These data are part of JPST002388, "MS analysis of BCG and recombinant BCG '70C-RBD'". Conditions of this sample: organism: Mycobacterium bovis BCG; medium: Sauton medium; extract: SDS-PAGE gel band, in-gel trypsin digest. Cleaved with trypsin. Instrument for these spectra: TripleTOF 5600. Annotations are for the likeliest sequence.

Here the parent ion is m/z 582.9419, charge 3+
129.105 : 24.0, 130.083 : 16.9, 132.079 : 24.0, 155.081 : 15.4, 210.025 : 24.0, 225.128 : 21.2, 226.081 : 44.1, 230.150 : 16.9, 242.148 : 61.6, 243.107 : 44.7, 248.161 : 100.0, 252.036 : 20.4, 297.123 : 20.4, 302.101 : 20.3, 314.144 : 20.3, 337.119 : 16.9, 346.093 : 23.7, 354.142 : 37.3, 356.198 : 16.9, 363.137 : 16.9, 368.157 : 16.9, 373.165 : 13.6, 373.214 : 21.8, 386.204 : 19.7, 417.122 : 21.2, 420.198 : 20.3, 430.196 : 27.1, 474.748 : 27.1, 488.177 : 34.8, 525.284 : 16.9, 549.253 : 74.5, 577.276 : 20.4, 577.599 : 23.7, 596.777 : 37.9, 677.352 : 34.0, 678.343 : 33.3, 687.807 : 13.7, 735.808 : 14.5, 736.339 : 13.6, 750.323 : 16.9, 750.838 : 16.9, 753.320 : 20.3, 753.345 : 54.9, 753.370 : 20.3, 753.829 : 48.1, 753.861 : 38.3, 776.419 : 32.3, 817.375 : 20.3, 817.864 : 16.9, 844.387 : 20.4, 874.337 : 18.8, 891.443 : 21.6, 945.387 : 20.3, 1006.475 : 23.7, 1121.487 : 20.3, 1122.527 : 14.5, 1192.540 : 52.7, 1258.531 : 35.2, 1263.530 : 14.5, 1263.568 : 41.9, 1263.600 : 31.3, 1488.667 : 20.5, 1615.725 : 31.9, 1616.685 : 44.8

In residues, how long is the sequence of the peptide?
16 residues in total.

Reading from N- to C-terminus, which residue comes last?
K, lysine.

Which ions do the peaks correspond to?
248.16 [y2 +TK], 549.25 [y5 +EGD], 677.35 [y6 +K], 776.42 [y7 +V], 891.44 [y8 +D], 1006.48 [y9 +D], 1121.49 [y10 +D], 1192.54 [y11 +A], 596.78 [y11 2+], 1263.57 [y12 +A], 753.35 [y14 2+ +NQ], 817.38 [y15 2+ +Q], 242.15 [b2 +IQ], 356.20 [b3 +N], 750.32 [b14 2+], 129.11 [y1-H2O], 130.08 [y1-NH3], 230.15 [y2-H2O], 687.81 [y13-NH3 2+], 1488.67 [y14-NH3], 1615.73 [y15-H2O], 1616.69 [y15-NH3], 225.13 [b2-NH3], 577.28 [prec-NH3 3+], 243.11 [int QN], 302.10 [int ADD], 314.14 [int NQA], 346.09 [int DDD], 417.12 [int ADDD], 430.20 [int KEGD], 817.86 [y15 2+ isotope]

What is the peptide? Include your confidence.
* IQNQAADDDVKEGDTK (0.99)